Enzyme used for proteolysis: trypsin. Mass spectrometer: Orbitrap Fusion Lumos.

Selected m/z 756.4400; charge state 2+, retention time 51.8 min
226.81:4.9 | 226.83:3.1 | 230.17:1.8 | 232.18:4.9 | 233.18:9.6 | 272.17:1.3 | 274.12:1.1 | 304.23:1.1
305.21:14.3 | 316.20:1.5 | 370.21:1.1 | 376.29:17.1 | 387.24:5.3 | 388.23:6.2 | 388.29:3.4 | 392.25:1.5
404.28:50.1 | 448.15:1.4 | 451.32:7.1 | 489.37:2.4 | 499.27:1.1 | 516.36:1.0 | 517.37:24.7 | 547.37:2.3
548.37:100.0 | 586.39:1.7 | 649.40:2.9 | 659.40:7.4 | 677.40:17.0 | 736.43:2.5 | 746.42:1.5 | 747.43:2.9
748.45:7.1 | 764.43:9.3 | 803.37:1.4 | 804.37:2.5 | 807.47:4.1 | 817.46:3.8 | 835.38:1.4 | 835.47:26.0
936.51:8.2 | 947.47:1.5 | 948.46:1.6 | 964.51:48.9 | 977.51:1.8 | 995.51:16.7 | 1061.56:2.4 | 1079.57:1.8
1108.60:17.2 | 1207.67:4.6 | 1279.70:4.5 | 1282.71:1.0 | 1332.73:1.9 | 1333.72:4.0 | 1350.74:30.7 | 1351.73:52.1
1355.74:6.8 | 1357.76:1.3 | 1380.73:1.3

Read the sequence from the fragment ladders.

The precursor, m/z 756.4400 with charge state 2+, has neutral mass 1510.865 Da.

y series read C-terminus first; origin at water plus a proton (19.018):
y1 451.32: +432.30 = K(+304.21)
y2 548.37: +97.05 = P
y4 748.45: +200.08 = a gap (could be A + E, in either order)
y6 995.51: +247.06 = a gap (could be C(+57.02) + S, in either order)
y7 1108.60: +113.09 = L/I
Delta mass, final y ion to intact peptide (MH+): 403.27 = V with the terminal +304.21

The b series goes from the N-terminus, and its starting value is a proton (1.007):
b1 404.28: +403.27 = V with the terminal +304.21
b2 517.37: +113.09 = L/I
b4 764.43: +247.06 = a gap (could be C(+57.02) + S, in either order)
b5 835.47: +71.04 = A
b6 964.51: +129.04 = E
b7 1061.56: +97.05 = P
The last b ion falls 432.30 short of MH+ minus water, which corresponds to K(+304.21)

Together the steps give [+304.2071]-VL{247.06}AEPK[+304.2071], with each open stretch written as its mass. Mass does not tell L from I, so L stands for either.

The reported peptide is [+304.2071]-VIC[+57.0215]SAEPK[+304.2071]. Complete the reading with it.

- C[+57.0215]S: calculated 247.063, observed 247.06
The peptide's calculated mass is 1510.867 Da.

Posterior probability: 95%
Ion assignments: 274.12 int. IC[+57.0215] | 305.21 intact tag | 376.29 a1 | 404.28 b1 | 448.15 int. C[+57.0215]SAE | 451.32 y1 | 489.37 a2 | 517.37 b2 | 548.37 y2 | 649.40 a3 | 659.40 y3-H2O | 736.43 a4 | 746.42 b4-H2O | 747.43 precursor-H2O(2+) | 748.45 y4 | 764.43 b4 | 807.47 a5 | 817.46 b5-H2O | 835.47 b5 | 936.51 a6 | 964.51 b6 | 977.51 y6-H2O | 995.51 y6 | 1061.56 b7 | 1108.60 y7